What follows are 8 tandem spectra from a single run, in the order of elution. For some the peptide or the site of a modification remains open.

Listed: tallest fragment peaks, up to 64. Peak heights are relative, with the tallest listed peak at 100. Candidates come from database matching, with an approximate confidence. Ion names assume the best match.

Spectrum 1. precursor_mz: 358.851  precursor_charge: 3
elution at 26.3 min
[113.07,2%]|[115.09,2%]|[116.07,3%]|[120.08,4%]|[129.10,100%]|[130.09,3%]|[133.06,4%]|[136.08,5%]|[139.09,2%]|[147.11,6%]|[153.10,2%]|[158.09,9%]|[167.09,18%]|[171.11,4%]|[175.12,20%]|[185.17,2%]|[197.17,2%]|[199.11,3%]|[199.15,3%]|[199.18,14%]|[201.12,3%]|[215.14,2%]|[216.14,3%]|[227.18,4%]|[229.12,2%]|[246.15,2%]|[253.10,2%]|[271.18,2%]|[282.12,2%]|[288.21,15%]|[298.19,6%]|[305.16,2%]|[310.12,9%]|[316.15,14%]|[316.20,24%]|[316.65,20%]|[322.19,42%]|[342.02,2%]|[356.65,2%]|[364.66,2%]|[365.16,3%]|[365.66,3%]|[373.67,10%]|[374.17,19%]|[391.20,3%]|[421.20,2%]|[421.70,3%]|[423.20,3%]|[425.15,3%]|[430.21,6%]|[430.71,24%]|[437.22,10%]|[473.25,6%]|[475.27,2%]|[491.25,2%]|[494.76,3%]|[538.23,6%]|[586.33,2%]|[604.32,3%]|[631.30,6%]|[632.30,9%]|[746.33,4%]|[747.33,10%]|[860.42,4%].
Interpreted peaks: 175.12: y1 +R; 322.19: y2 +F; 437.22: y3 +D; 631.30: y4 +H[Carbamidomethyl]; 316.15: y4++; 746.33: y5 +D; 373.67: y5++; 430.21: y6++ +L; 216.14: b2 +SK; 158.09: y1-NH3; 305.16: y2-NH3; 364.66: y5-H2O++; 199.11: b2-NH3; 423.20: LDH[Carbamidomethyl] internal; 425.15: DH[Carbamidomethyl]D internal; 538.23: LDH[Carbamidomethyl]D internal; 120.08: imm F
Possible identities:
* SKLDH[Carbamidomethyl]DFR (confidence 75%)

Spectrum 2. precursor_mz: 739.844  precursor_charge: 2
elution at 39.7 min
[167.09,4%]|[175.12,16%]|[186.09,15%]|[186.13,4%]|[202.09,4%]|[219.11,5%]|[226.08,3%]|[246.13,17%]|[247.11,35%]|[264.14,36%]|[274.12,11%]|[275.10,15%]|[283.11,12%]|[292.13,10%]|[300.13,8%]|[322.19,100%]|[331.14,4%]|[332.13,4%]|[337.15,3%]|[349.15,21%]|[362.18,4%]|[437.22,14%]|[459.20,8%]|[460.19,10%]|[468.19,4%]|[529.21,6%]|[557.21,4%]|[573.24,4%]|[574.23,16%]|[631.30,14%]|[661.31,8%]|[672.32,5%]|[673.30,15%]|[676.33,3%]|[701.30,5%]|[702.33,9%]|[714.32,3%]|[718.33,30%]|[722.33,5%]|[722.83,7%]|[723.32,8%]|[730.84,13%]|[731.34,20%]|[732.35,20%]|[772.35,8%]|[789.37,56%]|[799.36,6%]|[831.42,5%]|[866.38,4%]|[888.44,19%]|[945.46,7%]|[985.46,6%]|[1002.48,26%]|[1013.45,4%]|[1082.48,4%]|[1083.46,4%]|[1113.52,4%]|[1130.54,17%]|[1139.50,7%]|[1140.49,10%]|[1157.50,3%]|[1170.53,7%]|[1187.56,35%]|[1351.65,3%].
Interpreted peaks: 175.12: y1 +R; 322.19: y2 +F; 437.22: y3 +D; 631.30: y4 +H[Carbamidomethyl]; 718.33: y5 +S; 789.37: y6 +A; 888.44: y7 +V; 1002.48: y8 +N; 1130.54: y9 +Q; 1187.56: y10 +G; 292.13: b2 +QY; 349.15: b3 +G; 1157.50: b10; 701.30: y5-NH3; 772.35: y6-NH3; 985.46: y8-NH3; 1113.52: y9-NH3; 1170.53: y10-NH3; 274.12: b2-H2O; 275.10: b2-NH3; 331.14: b3-H2O; 332.13: b3-NH3; 459.20: b4-H2O; 460.19: b4-NH3; 573.24: b5-H2O; 574.23: b5-NH3; 672.32: b6-H2O; 673.30: b6-NH3; 1139.50: b10-H2O; 1140.49: b10-NH3; 264.14: a2; 730.84: parent-H2O++; 731.34: parent-NH3++; 186.09: GQ internal; 300.13: GQN internal; 468.19: ASH[Carbamidomethyl]D internal
Possible identities:
* QYGQNVASH[Carbamidomethyl]DFR (confidence 75%)

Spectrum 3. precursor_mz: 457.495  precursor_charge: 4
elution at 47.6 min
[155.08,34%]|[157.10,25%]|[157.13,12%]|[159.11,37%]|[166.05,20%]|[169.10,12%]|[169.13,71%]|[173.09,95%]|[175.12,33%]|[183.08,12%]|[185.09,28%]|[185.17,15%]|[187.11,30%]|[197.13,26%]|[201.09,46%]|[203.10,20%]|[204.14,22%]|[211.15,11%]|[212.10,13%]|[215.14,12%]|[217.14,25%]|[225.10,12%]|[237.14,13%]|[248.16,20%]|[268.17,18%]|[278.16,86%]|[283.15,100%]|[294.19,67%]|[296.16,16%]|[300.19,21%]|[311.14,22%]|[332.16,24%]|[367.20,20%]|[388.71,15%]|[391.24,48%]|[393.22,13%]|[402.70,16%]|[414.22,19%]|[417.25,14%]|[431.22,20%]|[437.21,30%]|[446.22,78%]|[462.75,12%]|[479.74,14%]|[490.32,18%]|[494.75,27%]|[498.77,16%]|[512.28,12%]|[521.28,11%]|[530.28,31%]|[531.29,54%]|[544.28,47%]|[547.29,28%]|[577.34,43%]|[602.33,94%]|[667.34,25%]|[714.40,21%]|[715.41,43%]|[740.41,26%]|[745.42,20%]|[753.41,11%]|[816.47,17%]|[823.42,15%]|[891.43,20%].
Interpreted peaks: 278.16: y2 +MK; 391.24: y3 +I; 577.34: y5 +SV; 740.41: y6 +Y; 512.28: y9++ +SPV; 530.28: b4; 667.34: b5 +H; 402.70: b6++ +H; 891.43: b7 +S; 446.22: b7++; 494.75: b8++ +P; 544.28: b9++ +V; 437.21: b7-H2O++; 300.19: SVI internal
Possible identities:
* MNVK[Carbamidomethyl]HHSPVYSVIMK (confidence 25%)
* [Carbamidomethyl]-MNVKHHSPVYSVIMK (confidence 20%)
* MNVKH[Carbamidomethyl]HSPVYSVIMK (confidence 10%)
* M[Carbamidomethyl]NVKHHSPVYSVIMK (confidence 10%)

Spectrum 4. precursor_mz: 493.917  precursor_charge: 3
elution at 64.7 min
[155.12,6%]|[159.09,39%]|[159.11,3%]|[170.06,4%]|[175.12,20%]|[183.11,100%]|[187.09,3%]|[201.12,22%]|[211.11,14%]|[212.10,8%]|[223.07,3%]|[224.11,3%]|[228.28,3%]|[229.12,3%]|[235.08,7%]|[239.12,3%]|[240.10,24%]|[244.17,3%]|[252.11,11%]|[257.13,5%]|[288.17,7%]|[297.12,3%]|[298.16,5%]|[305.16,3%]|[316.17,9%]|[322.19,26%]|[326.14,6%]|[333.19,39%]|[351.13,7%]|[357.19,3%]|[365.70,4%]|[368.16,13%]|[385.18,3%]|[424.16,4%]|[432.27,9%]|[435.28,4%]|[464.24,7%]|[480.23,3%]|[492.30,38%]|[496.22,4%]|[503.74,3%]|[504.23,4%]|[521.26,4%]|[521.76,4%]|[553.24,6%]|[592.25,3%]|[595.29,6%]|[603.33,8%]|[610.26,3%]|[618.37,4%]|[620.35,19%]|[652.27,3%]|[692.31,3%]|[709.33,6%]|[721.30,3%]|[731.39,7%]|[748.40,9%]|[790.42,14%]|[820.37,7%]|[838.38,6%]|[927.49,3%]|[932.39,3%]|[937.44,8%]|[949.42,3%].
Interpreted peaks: 333.19: y2 +WK; 432.27: y3 +V; 618.37: y5 +SV; 790.42: y7 +GD; 927.49: y8 +H; 464.24: y8++; 521.26: y9++ +N; 211.11: b2 +[Glu->pyro-Glu]-EV; 326.14: b3 +D; 949.42: b9; 316.17: y2-NH3; 932.39: b9-NH3; 183.11: a2; 201.12: DI-CO internal; 224.11: NH-CO internal; 229.12: DI internal; 252.11: NH internal; 424.16: NHGD internal; 480.23: DINH internal; 159.09: imm W; 521.76: y9++ 13C
Possible identities:
* [Glu->pyro-Glu]-EVDINHGDSVVWK (confidence 65%)

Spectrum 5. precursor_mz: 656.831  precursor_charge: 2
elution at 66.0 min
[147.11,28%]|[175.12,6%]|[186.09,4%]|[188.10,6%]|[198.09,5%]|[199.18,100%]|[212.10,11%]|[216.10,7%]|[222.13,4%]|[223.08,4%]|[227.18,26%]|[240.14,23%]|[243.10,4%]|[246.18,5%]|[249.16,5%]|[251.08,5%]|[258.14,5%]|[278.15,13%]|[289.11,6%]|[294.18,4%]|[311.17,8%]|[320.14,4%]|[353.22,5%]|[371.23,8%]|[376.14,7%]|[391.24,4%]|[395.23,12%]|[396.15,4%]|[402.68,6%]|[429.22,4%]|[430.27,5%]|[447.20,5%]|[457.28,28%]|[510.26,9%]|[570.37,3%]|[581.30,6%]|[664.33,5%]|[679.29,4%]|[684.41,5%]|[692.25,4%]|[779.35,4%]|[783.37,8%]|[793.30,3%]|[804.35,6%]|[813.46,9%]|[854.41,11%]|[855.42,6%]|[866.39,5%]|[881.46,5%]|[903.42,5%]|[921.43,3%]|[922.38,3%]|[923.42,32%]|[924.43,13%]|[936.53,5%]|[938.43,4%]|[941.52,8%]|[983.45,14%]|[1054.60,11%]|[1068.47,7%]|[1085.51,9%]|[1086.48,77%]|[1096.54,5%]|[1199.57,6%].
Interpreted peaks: 147.11: y1 +K; 294.18: y2 +F; 395.23: y3 +T; 510.26: y4 +D; 581.30: y5 +A; 664.33: y6 +T[Dehydrated]; 866.39: y8 +DS; 923.42: y9 +G; 1086.48: y10 +Y; 1199.57: y11 +I; 227.18: b2 +II; 1068.47: y10-H2O; 199.18: a2
Possible identities:
* IIYGDST[Dehydrated]ADTFK (confidence 75%)
* IIYGD[Dehydrated]STADTFK (confidence 5%)
* IIYGDS[Dehydrated]TADTFK (confidence 5%)

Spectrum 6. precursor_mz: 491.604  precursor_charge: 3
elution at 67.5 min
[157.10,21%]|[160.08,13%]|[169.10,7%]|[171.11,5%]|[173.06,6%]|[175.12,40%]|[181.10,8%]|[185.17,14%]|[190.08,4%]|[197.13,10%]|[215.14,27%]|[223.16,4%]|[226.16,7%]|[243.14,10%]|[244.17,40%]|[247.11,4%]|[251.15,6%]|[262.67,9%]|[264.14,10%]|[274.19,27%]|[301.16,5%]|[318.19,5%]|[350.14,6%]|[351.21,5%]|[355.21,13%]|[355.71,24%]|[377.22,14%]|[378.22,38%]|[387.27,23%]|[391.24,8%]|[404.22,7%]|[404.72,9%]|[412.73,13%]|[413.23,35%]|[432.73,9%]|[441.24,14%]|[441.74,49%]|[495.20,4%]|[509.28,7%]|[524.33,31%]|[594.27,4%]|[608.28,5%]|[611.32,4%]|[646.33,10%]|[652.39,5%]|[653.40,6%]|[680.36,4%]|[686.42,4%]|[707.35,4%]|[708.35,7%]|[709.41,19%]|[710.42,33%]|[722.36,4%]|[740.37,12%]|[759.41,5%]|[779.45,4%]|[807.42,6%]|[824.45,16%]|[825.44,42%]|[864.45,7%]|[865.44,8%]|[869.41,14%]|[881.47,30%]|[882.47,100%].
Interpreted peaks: nothing assigned
Possible identities: unidentified

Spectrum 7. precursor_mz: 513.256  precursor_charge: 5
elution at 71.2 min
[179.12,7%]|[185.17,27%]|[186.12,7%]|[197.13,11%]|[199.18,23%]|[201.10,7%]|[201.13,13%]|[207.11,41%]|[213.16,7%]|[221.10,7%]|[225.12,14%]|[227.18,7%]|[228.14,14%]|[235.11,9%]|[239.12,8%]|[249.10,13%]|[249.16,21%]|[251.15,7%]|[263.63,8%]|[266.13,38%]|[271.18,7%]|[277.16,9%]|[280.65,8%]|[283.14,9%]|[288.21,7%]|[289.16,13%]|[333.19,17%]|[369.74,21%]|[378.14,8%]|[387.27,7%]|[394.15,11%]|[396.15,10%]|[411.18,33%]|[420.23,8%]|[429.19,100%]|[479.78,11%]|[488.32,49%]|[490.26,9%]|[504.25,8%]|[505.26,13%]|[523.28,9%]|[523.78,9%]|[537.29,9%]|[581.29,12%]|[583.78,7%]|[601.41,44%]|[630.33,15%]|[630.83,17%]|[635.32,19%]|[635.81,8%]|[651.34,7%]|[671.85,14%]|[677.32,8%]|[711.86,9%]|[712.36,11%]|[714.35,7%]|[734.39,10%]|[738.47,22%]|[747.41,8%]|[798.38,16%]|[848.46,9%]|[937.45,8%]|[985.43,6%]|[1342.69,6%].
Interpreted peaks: 288.21: y2 +LR; 387.27: y3 +V; 488.32: y4 +T; 601.41: y5 +L; 738.47: y6 +H; 369.74: y6++; 479.78: y8++ +GY; 537.29: y9++ +D; 1342.69: y12 +ATD[Dehydrated]; 671.85: y12++; 266.13: b2 +HQ; 429.19: b3 +Y; 263.63: b4++ +P; 271.18: y2-NH3; 249.10: b2-NH3; 411.18: b3-H2O; 185.17: VL-CO internal; 197.13: PV internal; 201.13: TV internal; 213.16: VL internal; 221.10: HT-H2O internal; 239.12: HT internal; 251.15: HL internal; 396.15: EEH internal
Possible identities:
* HQYPVEEHTVATD[Dehydrated]DGYHLTVLR (confidence 50%)
* HQYPVEEHTVAT[Dehydrated]DDGYHLTVLR (confidence 35%)
Source protein: Egg-specific protein (693022, Q17219)
Residues: 199-220
Species: Bombyx mori

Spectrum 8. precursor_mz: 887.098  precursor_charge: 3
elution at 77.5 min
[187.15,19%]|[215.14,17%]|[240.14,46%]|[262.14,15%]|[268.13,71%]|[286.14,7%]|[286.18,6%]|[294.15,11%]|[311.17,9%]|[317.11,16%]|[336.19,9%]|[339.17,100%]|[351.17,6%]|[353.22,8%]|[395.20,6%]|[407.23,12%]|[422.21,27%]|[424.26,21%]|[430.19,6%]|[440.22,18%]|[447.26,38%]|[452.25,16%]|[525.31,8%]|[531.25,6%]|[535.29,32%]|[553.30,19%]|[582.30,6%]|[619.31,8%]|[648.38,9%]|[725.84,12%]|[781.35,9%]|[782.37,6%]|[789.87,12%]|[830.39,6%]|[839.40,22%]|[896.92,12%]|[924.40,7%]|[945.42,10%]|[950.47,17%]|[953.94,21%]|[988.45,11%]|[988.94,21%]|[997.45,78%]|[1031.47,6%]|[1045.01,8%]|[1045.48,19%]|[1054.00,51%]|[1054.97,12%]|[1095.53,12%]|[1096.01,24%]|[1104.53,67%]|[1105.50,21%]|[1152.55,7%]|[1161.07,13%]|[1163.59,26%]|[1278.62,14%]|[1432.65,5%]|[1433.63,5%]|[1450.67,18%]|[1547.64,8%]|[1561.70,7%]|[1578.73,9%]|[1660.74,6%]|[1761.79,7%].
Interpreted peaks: 262.14: y2 +DK; 447.26: y4 +GK; 619.31: y6 +GD; 782.37: y7 +Y; 950.47: y9 +PA; 1163.59: y11 +GR; 582.30: y11++; 1278.62: y12 +D; 1450.67: y14 +GD; 725.84: y14++; 1578.73: y15 +Q; 789.87: y15++; 839.40: y16++ +V; 896.92: y17++ +D; 953.94: y18++ +N; 997.45: y19++ +S; 1054.00: y20++ +L; 1104.53: y21++ +T; 1161.07: y22++ +L; 268.13: b3 +D[Dehydrated]GL; 339.17: b4 +A; 452.25: b5 +L; 553.30: b6 +T; 1432.65: y14-H2O; 1433.63: y14-NH3; 1561.70: y15-NH3; 781.35: y15-NH3++; 830.39: y16-H2O++; 945.42: y18-NH3++; 988.45: y19-H2O++; 988.94: y19-NH3++; 1045.48: y20-NH3++; 1096.01: y21-NH3++; 1152.55: y22-NH3++; 535.29: b6-H2O; 648.38: b7-H2O; 240.14: a3; 311.17: a4; 424.26: a5; 525.31: a6; 187.15: LT-CO internal; 215.14: LT internal; 286.18: ALT internal; 317.11: SND internal; 430.19: LSND internal
Possible identities:
* D[Dehydrated]GLALTLSNDVQGDDGRPAYGDGKDK (confidence 85%)
Molecular formula: C111H175N33O43
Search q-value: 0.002
Order not fixed by the main ion series: D1-L3, G13-D14, G16-R17, P18-A19, G21-D22, G23-K24, D25-K26

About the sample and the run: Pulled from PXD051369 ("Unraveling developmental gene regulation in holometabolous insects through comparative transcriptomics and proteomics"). The sample was prepared from Bombyx mori. Sample details: material: whole animal; time: egg, freshly laid (white); stage: egg. Digestion of the proteins employed trypsin. Fragmentation: HCD; instrument: Orbitrap Exploris 480.